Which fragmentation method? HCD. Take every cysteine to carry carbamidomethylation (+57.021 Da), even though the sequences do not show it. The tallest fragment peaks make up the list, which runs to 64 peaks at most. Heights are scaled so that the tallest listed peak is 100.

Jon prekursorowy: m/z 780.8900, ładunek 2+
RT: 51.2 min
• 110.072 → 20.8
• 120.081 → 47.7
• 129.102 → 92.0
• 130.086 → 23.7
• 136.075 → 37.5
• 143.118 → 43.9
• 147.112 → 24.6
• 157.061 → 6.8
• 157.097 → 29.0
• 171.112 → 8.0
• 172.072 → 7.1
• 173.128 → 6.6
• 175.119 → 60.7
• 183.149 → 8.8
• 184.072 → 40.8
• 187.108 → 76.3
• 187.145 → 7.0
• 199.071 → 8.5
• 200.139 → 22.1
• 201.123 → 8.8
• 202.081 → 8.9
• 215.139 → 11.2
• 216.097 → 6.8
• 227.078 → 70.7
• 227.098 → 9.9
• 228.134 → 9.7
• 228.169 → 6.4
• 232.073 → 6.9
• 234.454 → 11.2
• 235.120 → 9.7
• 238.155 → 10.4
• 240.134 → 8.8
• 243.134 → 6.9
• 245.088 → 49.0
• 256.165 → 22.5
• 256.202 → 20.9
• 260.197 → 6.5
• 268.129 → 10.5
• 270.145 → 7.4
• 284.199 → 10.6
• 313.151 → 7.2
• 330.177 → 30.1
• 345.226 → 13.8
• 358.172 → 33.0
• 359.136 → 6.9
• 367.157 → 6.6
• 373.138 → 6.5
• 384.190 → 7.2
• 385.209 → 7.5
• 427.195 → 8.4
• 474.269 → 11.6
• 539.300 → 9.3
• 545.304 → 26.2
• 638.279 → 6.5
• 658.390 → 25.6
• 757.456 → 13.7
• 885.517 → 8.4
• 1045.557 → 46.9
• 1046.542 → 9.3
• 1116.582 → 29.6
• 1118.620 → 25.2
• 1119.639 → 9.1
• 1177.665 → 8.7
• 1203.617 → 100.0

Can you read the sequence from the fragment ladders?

The 2+ precursor ion, m/z 780.8900, has neutral mass 1559.765 Da.

y ladder, read from the C-terminal end, beginning with water plus a proton (19.018):
y1 175.119: +156.101 = R
y3 345.226: +170.107 = a mass that would fit A + V, or G + L/I
y4 474.269: +129.043 = E
y5 545.304: +71.035 = A
y6 658.390: +113.086 = L/I
y7 757.456: +99.066 = V
y8 885.517: +128.061 = Q
y9 1045.557: +160.040 = C(+57.02)
y10 1116.582: +71.025 = A
y11 1203.617: +87.035 = S
Delta mass, final y ion to intact peptide (MH+): 357.16 = an unresolved gap

b ions: N-terminus first, starting mass one proton (1.007):
b2 245.088: +244.081 = a mass that would fit D + E, or M(+15.99) + P
b3 358.172: +113.084 = L/I

Putting the steps together: <gap 244.081>LSACQVLAE<gap 170.107>R. This is not a full sequence. L stands for leucine or isoleucine, which have the same mass.

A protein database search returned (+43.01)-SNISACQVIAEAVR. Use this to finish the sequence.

(+43.01)-SN weighs 244.081, for the gap of 244.081.
AV weighs 170.106, for the gap of 170.107.
Calculated mass 1559.773 Da; observed 1559.765 Da.

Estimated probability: 90%
Ions assigned: 175.119 y1, 345.226 y3, 474.269 y4, 545.304 y5, 658.390 y6, 757.456 y7, 885.517 y8, 1045.557 y9, 1116.582 y10, 1203.617 y11, 245.088 b2, 358.172 b3, 227.078 b2-H2O, 427.195 b4-H2O, 330.177 a3, 284.199 int VIA, 385.209 int IAEA